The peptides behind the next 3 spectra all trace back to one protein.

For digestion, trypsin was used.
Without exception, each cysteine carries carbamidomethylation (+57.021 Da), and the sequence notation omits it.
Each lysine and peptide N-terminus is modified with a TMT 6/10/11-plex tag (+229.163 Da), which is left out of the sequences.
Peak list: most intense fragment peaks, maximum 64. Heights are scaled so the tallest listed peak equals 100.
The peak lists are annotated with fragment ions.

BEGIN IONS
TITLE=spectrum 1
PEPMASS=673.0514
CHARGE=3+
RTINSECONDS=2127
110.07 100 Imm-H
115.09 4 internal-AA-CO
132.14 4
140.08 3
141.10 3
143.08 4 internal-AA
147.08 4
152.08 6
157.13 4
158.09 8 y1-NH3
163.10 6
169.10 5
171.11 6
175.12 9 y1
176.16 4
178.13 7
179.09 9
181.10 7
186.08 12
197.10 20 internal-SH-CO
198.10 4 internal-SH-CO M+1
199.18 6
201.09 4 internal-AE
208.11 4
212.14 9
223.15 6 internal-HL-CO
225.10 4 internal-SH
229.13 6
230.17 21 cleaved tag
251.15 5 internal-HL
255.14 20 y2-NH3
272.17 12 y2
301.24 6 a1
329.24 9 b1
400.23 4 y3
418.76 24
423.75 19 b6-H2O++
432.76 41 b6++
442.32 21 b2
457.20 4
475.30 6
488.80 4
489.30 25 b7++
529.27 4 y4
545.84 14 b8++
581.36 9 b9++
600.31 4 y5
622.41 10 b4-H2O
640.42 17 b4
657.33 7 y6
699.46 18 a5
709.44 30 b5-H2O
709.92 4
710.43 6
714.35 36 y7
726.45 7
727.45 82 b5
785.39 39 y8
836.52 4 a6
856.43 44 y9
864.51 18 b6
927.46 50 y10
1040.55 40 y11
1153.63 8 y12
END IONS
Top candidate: VLPTSHLLAAAGGAEQPR
Certainty: firm, 99%

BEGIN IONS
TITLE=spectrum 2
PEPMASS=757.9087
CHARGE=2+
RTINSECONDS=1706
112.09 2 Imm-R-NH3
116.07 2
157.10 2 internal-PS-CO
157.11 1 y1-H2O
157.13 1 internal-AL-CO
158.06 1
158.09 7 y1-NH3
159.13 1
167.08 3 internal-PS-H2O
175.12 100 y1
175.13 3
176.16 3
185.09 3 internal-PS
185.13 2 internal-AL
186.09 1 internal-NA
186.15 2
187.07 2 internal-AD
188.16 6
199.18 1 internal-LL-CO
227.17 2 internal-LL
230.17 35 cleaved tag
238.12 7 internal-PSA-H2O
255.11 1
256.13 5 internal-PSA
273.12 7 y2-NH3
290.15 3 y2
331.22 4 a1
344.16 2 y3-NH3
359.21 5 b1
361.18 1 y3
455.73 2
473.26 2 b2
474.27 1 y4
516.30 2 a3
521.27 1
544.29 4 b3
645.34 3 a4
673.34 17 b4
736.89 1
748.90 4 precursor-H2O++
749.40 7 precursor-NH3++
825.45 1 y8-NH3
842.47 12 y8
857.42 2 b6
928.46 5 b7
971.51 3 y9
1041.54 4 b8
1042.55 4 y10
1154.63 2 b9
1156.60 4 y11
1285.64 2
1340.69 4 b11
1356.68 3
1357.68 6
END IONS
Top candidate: ENAEPSALLADR
Certainty: good, 90%

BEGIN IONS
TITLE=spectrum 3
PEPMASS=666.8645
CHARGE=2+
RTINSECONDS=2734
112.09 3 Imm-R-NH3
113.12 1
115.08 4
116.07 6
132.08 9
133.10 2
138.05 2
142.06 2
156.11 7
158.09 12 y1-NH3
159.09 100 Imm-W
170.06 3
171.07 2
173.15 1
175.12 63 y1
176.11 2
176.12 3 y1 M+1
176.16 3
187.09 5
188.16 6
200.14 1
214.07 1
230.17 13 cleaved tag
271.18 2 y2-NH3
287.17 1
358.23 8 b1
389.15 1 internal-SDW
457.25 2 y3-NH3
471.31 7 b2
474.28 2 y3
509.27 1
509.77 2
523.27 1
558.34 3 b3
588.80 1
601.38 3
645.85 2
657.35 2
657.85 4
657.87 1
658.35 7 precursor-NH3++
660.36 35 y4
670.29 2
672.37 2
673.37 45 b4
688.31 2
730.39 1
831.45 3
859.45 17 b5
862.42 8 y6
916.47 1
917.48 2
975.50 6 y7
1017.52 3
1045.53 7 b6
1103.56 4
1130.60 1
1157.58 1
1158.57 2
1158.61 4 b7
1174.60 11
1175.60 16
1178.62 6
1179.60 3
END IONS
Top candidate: QISDWWLR
Certainty: firm, 99%

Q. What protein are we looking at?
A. ABC transporter (HaLaN_24770, A0A6A0A2V3, Haematococcus lacustris).

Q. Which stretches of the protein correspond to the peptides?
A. VLPTSHLLAAAGGAEQPR (612-629), QISDWWLR (699-706), ENAEPSALLADR (1252-1263).

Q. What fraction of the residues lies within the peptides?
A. 38 of 1295 residues covered (3%).